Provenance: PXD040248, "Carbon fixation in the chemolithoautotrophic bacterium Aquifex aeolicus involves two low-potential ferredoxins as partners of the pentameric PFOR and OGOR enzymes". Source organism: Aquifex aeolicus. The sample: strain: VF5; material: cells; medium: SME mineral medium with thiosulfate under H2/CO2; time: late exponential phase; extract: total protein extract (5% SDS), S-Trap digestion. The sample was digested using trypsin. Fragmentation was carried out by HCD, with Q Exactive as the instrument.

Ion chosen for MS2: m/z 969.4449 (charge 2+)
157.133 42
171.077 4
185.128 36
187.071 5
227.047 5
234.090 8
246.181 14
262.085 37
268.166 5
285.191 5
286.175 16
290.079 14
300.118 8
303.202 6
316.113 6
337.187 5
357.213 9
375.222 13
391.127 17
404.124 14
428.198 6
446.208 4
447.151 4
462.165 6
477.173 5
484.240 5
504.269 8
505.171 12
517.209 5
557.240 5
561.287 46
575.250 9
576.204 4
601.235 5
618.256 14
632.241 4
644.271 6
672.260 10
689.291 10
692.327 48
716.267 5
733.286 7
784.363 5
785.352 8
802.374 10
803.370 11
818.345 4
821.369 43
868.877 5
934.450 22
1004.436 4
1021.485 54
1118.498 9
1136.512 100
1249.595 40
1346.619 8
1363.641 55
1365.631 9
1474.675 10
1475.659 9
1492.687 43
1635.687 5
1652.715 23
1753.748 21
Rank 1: AITC(cam)ENLDSLEMGEEVK [99%]
Modified residues: carbamidomethylation on C4
Chemical formula: C79H132N20O32S2
Calculated monoisotopic mass: 1936.8758 Da
Error: -0.3 ppm
Intensity explained: 89%
Bonds covered: 14 of 16
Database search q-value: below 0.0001
From protein: Uncharacterized lipoprotein aq_1262 (aq_1262, O67301)
Protein positions: 407-423
Taxon: Aquifex aeolicus
Precursor neutral mass: 1936.875 Da
Residues whose order the peaks leave open: A1-I2, V16-K17
Fragment ions:
mz,ion
157.133,a2+
185.128,b2+
187.071,internal GE
234.090,internal TC(cam)-CO
246.181,y2+
262.085,internal TC(cam)
268.166,b3-H2O+
286.175,b3+
290.079,internal C(cam)E
316.113,internal GEE
357.213,y3-H2O+
375.222,y3+
391.127,internal TC(cam)E
404.124,internal C(cam)EN
428.198,b4-H2O+
446.208,b4+
447.151,internal EMGE
504.269,y4+
505.171,internal TC(cam)EN
517.209,internal C(cam)ENL
557.240,b5-H2O+
561.287,y5+
575.250,b5+
672.260,b6-NH3+
689.291,b6+
692.327,y6+
784.363,b7-H2O+
785.352,b7-NH3+
802.374,b7+
818.345,y14-NH3++
821.369,y7+
868.877,y15-NH3++
934.450,y8+
1004.436,b9+
1021.485,y9+
1118.498,y10-H2O+
1136.512,y10+
1249.595,y11+
1346.619,y12-NH3+
1363.641,y12+
1474.675,y13-H2O+
1475.659,y13-NH3+
1492.687,y13+
1635.687,y14-NH3+
1652.715,y14+
1753.748,y15+